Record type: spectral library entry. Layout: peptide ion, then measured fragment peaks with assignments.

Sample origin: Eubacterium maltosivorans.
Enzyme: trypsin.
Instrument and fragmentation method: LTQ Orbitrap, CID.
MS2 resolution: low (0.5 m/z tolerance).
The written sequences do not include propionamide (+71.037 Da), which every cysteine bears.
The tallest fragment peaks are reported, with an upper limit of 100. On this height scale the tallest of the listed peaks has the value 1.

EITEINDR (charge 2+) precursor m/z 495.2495
175.08:0.117 [y1]
197.19:0.043
210.09:0.029
215.16:0.051 [a2]
217.12:0.095
225.04:0.057
231.09:0.069
242.95:0.087 [b2]
245.10:0.050
273.78:0.049
290.24:0.083 [y2]
309.12:0.029
314.99:0.048
326.05:0.115
336.06:0.035
344.01:0.127 [b3]
345.33:0.206
365.53:0.105
367.26:0.028
374.31:0.371 [y6^2]
385.14:0.069
387.34:0.043
401.02:0.028
403.12:0.057
404.26:1.000 [y3]
405.17:0.175 [y3+i]
408.20:0.034
416.82:0.106
419.42:0.031
425.20:0.080
432.35:0.578
435.45:0.056
437.22:0.181
438.95:0.075
442.49:0.118
450.99:0.061
452.20:0.030
455.03:0.547
455.96:0.103
457.94:0.030
459.89:0.128
462.85:0.045
464.80:0.135
466.12:0.203
467.29:0.029
468.83:0.145
473.02:0.052
473.84:0.106
475.23:0.083
477.30:0.348
478.02:0.181
478.92:0.034
481.10:0.034
482.42:0.034
483.46:0.055
486.24:0.818 [prec-18^2]
486.97:0.842
488.30:0.139
517.35:0.523 [y4]
518.36:0.149 [y4+i]
523.07:0.040
529.07:0.030
531.53:0.155
540.23:0.151
541.20:0.152
559.29:0.315
565.21:0.042
568.02:0.479
569.04:0.065
585.70:0.049
586.43:0.035 [b5]
588.32:0.354
618.53:0.029
620.74:0.264
628.26:0.096
638.34:0.040
641.35:0.040
643.25:0.038
646.40:0.369 [y5]
647.53:0.042 [y5+i]
654.36:0.034
656.99:0.030
666.79:0.033
673.52:0.066
674.82:0.066
682.14:0.037
685.26:0.029
703.32:0.028
715.27:0.032
716.83:0.038
717.59:0.078
718.42:0.034
730.35:0.061
747.47:0.369 [y6]
748.51:0.065 [y6+i]
756.46:0.039
798.44:0.050 [b7-17]
816.45:0.071
826.55:0.057
832.35:0.200
Conf.: 0.99

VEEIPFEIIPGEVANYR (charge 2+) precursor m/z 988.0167
358.50:0.043
471.24:0.038 [b4]
487.14:0.031
539.22:0.025
584.38:0.024
600.22:0.052
622.43:0.063 [y5]
623.32:0.028 [y5+i]
656.61:0.023
667.22:0.028
694.94:0.026
699.29:0.029
712.37:0.038
713.44:0.035
718.13:0.038
731.65:0.024
753.06:0.179 [y13^2]
769.46:0.026
793.21:0.026
794.64:0.031
802.48:0.037
803.08:0.025
808.18:0.032
809.44:0.071
811.47:0.027
812.29:0.026
844.48:0.089 [b7]
851.27:0.024
852.15:0.020
857.37:0.022
860.90:0.031
873.86:0.025
874.54:0.040
877.64:0.019
886.82:0.023
888.01:0.025
895.83:0.050
899.11:0.030
902.24:0.044
905.49:1.000 [y8]
906.51:0.321 [y8+i]
921.71:0.026
924.79:0.045
940.34:0.034
941.44:0.020
944.32:0.031
945.16:0.038
948.37:0.026
957.32:0.278 [b8]
958.20:0.093 [b8+i]
966.42:0.020
968.89:0.022
969.78:0.021
972.45:0.027
979.34:0.030
1013.16:0.025
1018.56:0.217 [y9]
1019.72:0.073 [y9+i]
1041.23:0.037
1042.43:0.029
1050.46:0.025
1052.82:0.025
1062.75:0.021
1070.25:0.481
1071.03:0.187
1071.70:0.163
1090.67:0.075
1094.79:0.025
1096.48:0.028
1112.26:0.026
1131.55:0.050 [y10]
1132.79:0.025
1163.47:0.031
1164.71:0.102
1165.76:0.025
1204.26:0.094
1204.92:0.036
1206.20:0.042
1223.29:0.021
1261.17:0.134
1261.88:0.058
1263.04:0.047
1263.92:0.042
1264.71:0.020
1353.60:0.044 [b12]
1390.95:0.033
1391.64:0.056
1447.31:0.022
1452.62:0.054
1454.01:0.023
1504.89:0.411 [y13]
1505.74:0.274
1617.87:0.091 [y14]
1618.93:0.059 [y14+i]
1620.97:0.027 [b15-17]
1730.01:0.021 [y15-17]
1730.83:0.104
1731.91:0.094
1732.83:0.041
1801.45:0.034
Conf.: 0.99

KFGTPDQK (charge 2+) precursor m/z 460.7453
147.24:0.014
159.18:0.025
175.22:0.013
187.13:0.032
213.27:0.012
222.18:0.036
231.10:0.031
239.21:0.103
240.12:0.082
257.25:0.270 [y2-18]
258.24:0.491 [b2-18]
259.23:0.022
275.11:0.432 [y2]
276.12:0.046
303.54:0.013
319.45:0.012
344.34:0.018
349.75:0.012
353.89:0.018
382.43:0.015
384.99:0.014
388.26:0.013
388.93:0.016
390.37:0.012
396.84:0.013
398.34:0.019
402.52:0.016
403.75:0.012
407.14:0.012
414.21:0.014
415.20:0.013
416.15:0.053 [b4-18]
417.41:0.019
421.82:0.030
425.42:0.012
427.98:0.024
429.03:0.082
430.92:0.050
432.97:0.022
434.25:0.035 [b4]
436.55:0.012
438.10:0.027
439.07:0.036
439.84:0.048
442.40:0.045
443.37:0.120
445.75:0.016
448.17:0.053
449.16:0.036
449.98:0.025
452.01:0.694 [prec-18^2]
452.91:0.066
454.24:0.102
487.30:0.099 [y4]
504.35:0.012
518.29:0.021
523.10:0.017
526.05:0.013
537.14:0.022
538.42:0.014
553.40:0.013
554.30:0.015
560.23:0.021
564.61:0.023
568.34:0.013
574.28:0.026
575.40:0.014
577.58:0.013
586.03:0.027
590.14:0.030
591.06:0.018
593.99:0.012
596.38:0.241
596.99:0.477
598.00:0.043
602.80:0.013
604.36:0.018
610.49:0.018
612.35:0.012
616.58:0.035
617.60:0.014
626.64:0.029
627.63:0.045
628.27:0.109 [b6-18 or y6-17]
629.43:0.122 [b6-17]
639.97:0.020
641.61:0.014
645.52:0.347 [y6]
646.34:1.000 [b6]
647.45:0.187 [b6+i]
669.52:0.019
686.89:0.011
692.58:0.013
735.40:0.014
773.81:0.047
774.65:0.082
775.51:0.018
792.37:0.608 [y7]
793.39:0.091 [y7+i]
802.58:0.013
Conf.: 0.99

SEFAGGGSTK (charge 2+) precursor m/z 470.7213
147.36:0.022
153.34:0.012
153.94:0.038
171.21:0.052
175.09:0.011
189.14:0.161 [a2]
190.21:0.018
191.07:0.011
200.26:0.015
216.97:0.350 [b2]
218.08:0.029
219.24:0.010
268.24:0.012
269.79:0.019
286.97:0.018
305.50:0.018
313.51:0.019
319.27:0.018
320.25:0.011
324.27:0.035
334.85:0.013
337.86:0.018
362.75:0.200 [y8^2]
363.56:0.067
364.28:0.079 [b3]
365.15:0.012 [b3+i]
368.85:0.015
373.14:0.029
383.60:0.020
398.98:0.024
400.04:0.046
401.15:0.054
403.35:0.028
406.83:0.033
408.00:0.038
410.00:0.043
411.13:0.038
413.02:0.011
416.70:0.029
417.35:0.033
422.01:0.076
423.02:0.026
425.83:0.026
426.53:0.013
427.68:0.017
430.84:0.029
432.19:0.011
433.27:0.025
435.14:0.267 [b4]
436.17:0.055 [b4+i]
441.28:0.025
443.10:0.018
443.97:0.011
444.71:0.032
449.01:0.084 [y5]
449.71:0.030
451.90:0.098
452.96:0.269
453.76:0.025
461.77:0.300 [prec-18^2]
462.52:0.176 [prec-17^2]
464.31:0.071
465.15:0.107
468.17:0.021
474.67:0.023
487.87:0.011
492.37:0.014
498.29:0.025
506.31:0.347 [y6]
507.19:0.077 [y6+i]
512.35:0.014
526.65:0.039
529.24:0.030
530.66:0.014
538.28:0.021
568.11:0.017
574.36:0.023
575.01:0.010
576.87:0.102
577.60:0.170
578.69:0.081
606.00:0.020
620.78:0.014
628.50:0.028
641.18:0.011
649.53:0.014
666.62:0.013
679.30:0.012
682.12:0.017
714.56:0.011
724.26:1.000 [y8]
725.47:0.279
727.12:0.034
739.61:0.011
740.57:0.019
741.59:0.029
757.40:0.021
784.27:0.013
794.52:0.030
811.97:0.051
Conf.: 0.99

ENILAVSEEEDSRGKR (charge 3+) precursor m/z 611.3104
220.96:0.022
225.98:0.019
250.10:0.030
256.00:0.020
260.90:0.029
267.12:0.082
268.06:0.026
281.10:0.018
296.14:0.021
311.01:0.041
339.09:0.047
340.02:0.020
350.23:0.025
350.83:0.030
352.50:0.027
355.12:0.287
356.12:0.284
359.85:0.046
387.97:0.057
389.15:0.025
391.49:0.017
405.32:0.033
421.95:0.033
424.19:0.021
427.49:0.019
434.05:0.028
440.82:0.022
446.06:0.061
451.92:0.155
462.01:0.025
477.99:0.060
479.14:0.019
480.38:0.033
481.30:0.031
487.27:0.064
493.01:0.035
499.13:0.026
501.52:0.033
503.08:0.061
521.08:0.019
523.11:0.269 [b5-18]
547.41:0.035
553.44:0.040
558.02:0.045
560.22:0.044
563.50:0.035
566.56:0.020
567.34:0.027
568.82:0.041
576.67:0.019
578.18:0.048
579.60:0.017
582.51:0.054
583.40:0.028
584.22:0.065
586.88:0.030
592.04:0.021
593.19:0.059
593.85:0.167
596.96:1.000 [y10^2]
599.66:0.080
601.77:0.178
602.55:0.123
603.29:0.083 [y5]
604.67:0.020
618.57:0.027
622.13:0.088
623.25:0.061
629.85:0.023
637.35:0.068
639.48:0.030
646.40:0.365 [y11^2]
647.08:0.075
649.72:0.032
659.34:0.018
660.67:0.046
682.13:0.643 [y12^2]
683.08:0.027
684.35:0.029
689.98:0.051
699.53:0.022
715.80:0.017
717.29:0.028
738.59:0.481 [y13^2]
743.27:0.018
758.20:0.034
774.23:0.029
777.73:0.031
787.17:0.026
794.82:0.178 [y14^2]
824.04:0.020
863.67:0.019
879.91:0.026
906.56:0.019
917.80:0.018
919.97:0.018
976.58:0.022 [y8]
990.59:0.024
1095.43:0.033
1227.84:0.034
Conf.: 0.99

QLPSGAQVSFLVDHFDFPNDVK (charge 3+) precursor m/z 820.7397
242.01:0.017
261.28:0.010
290.18:0.014
384.18:0.016
409.04:0.021
471.59:0.019
481.78:0.013
498.55:0.029
538.01:0.011
540.31:0.018
559.17:0.014
563.20:0.031
572.60:0.018
583.14:0.023
630.46:0.019
659.83:0.024
664.73:0.026
674.29:0.011
692.48:0.020
702.82:0.014
719.60:0.020
722.12:0.021
735.03:0.062
740.69:0.453 [b14^2 or y20^3]
741.59:0.018
749.93:0.017
754.10:0.034
764.46:0.014
766.64:0.015
774.75:0.019
777.32:0.020
778.30:0.026 [y21^3]
785.14:0.027
805.15:0.028 [b15-18^2]
808.22:0.015
808.93:0.041
811.95:0.026
840.62:0.011
849.36:0.028
858.39:0.010
862.75:0.070
890.09:0.055 [y15^2]
935.89:0.075 [b17-18^2]
937.04:0.033
945.03:0.024
953.66:0.046
954.46:0.032
971.69:0.020
986.49:0.014
989.91:0.030
1006.21:0.059
1008.22:0.018
1018.18:0.031 [y18^2]
1061.60:0.053 [y19^2]
1090.01:0.027
1099.30:0.153 [b20-18^2]
1100.15:0.036
1102.40:0.016
1108.27:0.021 [b20^2]
1110.30:1.000 [y20^2]
1111.07:0.122
1113.39:0.037
1120.73:0.010
1138.34:0.039
1144.33:0.030
1158.27:0.017
1165.49:0.012
1201.11:0.013
1207.82:0.014
1211.84:0.010
1336.75:0.023
1877.88:0.027
Conf.: 0.99